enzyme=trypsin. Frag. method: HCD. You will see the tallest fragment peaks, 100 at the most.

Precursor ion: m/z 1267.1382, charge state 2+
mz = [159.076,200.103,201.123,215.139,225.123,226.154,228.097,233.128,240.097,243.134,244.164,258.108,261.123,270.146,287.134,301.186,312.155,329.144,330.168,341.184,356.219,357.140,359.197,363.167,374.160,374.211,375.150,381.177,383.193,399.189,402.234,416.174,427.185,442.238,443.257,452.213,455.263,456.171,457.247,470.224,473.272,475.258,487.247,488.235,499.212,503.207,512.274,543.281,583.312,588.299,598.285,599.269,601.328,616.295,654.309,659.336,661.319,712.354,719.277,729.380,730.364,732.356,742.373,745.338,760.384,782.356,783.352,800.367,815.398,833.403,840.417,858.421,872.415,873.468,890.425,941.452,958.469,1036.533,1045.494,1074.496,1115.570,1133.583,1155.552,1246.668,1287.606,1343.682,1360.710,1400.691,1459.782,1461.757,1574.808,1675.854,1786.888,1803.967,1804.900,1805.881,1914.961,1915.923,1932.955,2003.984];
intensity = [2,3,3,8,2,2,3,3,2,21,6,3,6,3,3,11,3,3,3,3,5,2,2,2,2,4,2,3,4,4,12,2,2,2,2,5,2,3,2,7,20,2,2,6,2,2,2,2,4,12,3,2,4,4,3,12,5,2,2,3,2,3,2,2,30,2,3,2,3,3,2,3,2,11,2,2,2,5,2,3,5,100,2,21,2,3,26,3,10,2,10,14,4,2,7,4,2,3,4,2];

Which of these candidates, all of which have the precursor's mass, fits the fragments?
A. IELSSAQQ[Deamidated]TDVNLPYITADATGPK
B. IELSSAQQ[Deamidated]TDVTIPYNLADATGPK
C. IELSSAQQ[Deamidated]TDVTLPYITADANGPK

A - IELSSAQQ[Deamidated]TDVNLPYITADATGPK. Number of matched b and y ions: 25 for A, 20 for B and 16 for C.

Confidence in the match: strong
Fragment annotation: y2 (244.164), y3 (301.186), y4 (402.234), y5 (473.272), y6 (588.299), y7 (659.336), y8 (760.384), y9 (873.468), y10 (1036.533), y11 (1133.583), y12 (1246.668), y13 (1360.710), y14 (1459.782), y15 (1574.808), y16 (1675.854), y17 (1804.900), y18 (1932.955), y19 (2003.984), b2 (243.134), b3 (356.219), b7 (729.380), b8 (858.421), b10 (1074.496), b12 (1287.606), b13 (1400.691), y2-H2O (226.154), y5-H2O (455.263), y8-H2O (742.373), y11-H2O (1115.570), y13-NH3 (1343.682), y17-H2O (1786.888), y18-H2O (1914.961), y18-NH3 (1915.923), y18-NH3++ (958.469), b2-H2O (225.123), b5-H2O (512.274), b6-H2O (583.312), b7-NH3 (712.354), b8-H2O (840.417), b9-H2O (941.452), b11-H2O (1155.552), a2 (215.139), int(SA) (159.076), int(AQ) (200.103), int(LS) (201.123), int(PY-CO) (233.128), int(QQ[Deamidated]) (258.108), int(PY) (261.123), int(SAQ) (287.134), int(ELS-H2O) (312.155), int(AQQ[Deamidated]) (329.144), int(ELS) (330.168), int(PYIT) (475.258), int(PYITAD) (661.319)